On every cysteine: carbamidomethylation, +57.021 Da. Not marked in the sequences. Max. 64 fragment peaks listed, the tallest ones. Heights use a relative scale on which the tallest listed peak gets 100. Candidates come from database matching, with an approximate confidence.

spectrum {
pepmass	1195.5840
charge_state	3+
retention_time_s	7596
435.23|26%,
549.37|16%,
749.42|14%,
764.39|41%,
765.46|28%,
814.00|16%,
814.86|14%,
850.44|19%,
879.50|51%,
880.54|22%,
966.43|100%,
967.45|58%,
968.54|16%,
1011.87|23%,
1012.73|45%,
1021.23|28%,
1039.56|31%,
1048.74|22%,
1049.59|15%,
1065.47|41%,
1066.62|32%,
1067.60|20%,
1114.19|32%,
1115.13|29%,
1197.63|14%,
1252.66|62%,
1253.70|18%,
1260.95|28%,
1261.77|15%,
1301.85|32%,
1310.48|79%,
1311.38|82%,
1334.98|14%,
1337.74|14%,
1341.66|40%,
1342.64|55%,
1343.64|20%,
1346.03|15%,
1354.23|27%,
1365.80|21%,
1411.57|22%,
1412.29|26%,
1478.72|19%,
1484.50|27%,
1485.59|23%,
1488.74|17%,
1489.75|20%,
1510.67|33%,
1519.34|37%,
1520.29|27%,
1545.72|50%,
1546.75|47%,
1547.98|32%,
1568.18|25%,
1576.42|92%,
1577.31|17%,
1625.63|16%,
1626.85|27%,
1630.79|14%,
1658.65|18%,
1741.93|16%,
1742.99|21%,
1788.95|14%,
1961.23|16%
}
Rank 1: GLRPPVGEVYDATEAANGELGFYLVSDGSANPYR
Confidence in the match: 90%
Formula: C159H238N42O53
Monoisotopic mass: 3583.7219 Da
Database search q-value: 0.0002
Residues whose order the peaks leave open: G1-A16, N17-L20, Y23-L24, G28-A30, P32-R34
Interpreted peaks: 435.23 y3+, 549.37 y4+, 764.39 y7+, 879.50 y8+, 966.43 y9+, 1065.47 y10+, 1341.66 y12+, 1488.74 y13+, 1545.72 y14+, 1626.85 b16+, 814.00 b16++, 1260.95 b24++, 1310.48 b25++, 1411.57 b27++, 1337.74 b13-H2O+, 880.54 y8+ 13C, 967.45 y9+ 13C, 1066.62 y10+ 13C, 1489.75 y13+ 13C, 1546.75 y14+ 13C

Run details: Conditions of this sample: organism: Bdellovibrio bacteriovorus; material: cells; extract: sucrose gradient top fraction (soluble cytosolic proteins); method: LTQ Orbitrap Velos, CID, 120 min stepped gradient. Protease used: trypsin. Fragmentation: CID. Fragment tolerance: 0.5 m/z.